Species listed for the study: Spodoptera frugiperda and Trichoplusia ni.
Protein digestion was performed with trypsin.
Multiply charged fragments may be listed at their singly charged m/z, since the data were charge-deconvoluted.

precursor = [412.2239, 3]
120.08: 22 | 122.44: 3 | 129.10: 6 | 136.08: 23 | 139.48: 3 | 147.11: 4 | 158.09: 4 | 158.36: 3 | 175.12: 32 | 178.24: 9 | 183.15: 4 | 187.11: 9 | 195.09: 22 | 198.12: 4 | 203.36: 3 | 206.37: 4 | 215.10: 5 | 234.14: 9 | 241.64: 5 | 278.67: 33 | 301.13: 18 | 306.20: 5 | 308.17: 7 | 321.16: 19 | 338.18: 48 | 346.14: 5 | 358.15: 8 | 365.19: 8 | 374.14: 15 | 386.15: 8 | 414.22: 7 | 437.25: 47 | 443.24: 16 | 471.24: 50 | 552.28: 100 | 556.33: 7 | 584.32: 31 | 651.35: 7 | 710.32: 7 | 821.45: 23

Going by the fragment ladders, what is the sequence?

The precursor at m/z 412.2239, charge 3+, has a neutral mass of 1233.650 Da.

The y-ion series, read from the C-terminus, with a start of 19.018 (water plus a proton):
y1 175.12: +156.10 = R
y2 338.18: +163.06 = Y
y3 437.25: +99.07 = V
y4 552.28: +115.03 = D
y ion 821.45: +269.17 = a gap consistent with L/I + R
Step from the final y ion to the whole peptide (MH+): 413.21 = an unread stretch

For the b series, read from the N-terminus and start from a proton (1.007):
b ion 414.22: +413.21 = an unread stretch
b ion 471.24: +57.02 = G
b ion 584.32: +113.08 = L/I

Joining the ladders at b 584.32 and y 552.28: 99.06 = V

These singly charged ions give only part of the sequence: (413.21 Da)GLVDVYR. Each L may be isoleucine.

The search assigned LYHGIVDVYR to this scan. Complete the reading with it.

- LYH: calculated 413.206, observed 413.21
Calculated mass 1233.651 Da; observed 1233.650 Da.

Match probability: 0.99
Interpreted peaks: 136.08 immonium Y; 158.09 y1-NH3; 175.12 y1; 187.11 int VD-CO; 195.09 int HG; 215.10 int VD; 301.13 int YH; 308.17 int HGI; 321.16 y2-NH3; 338.18 y2; 358.15 int YHG; 414.22 b3; 437.25 y3; 443.24 a4; 471.24 b4; 552.28 y4; 556.33 a5; 584.32 b5; 821.45 y7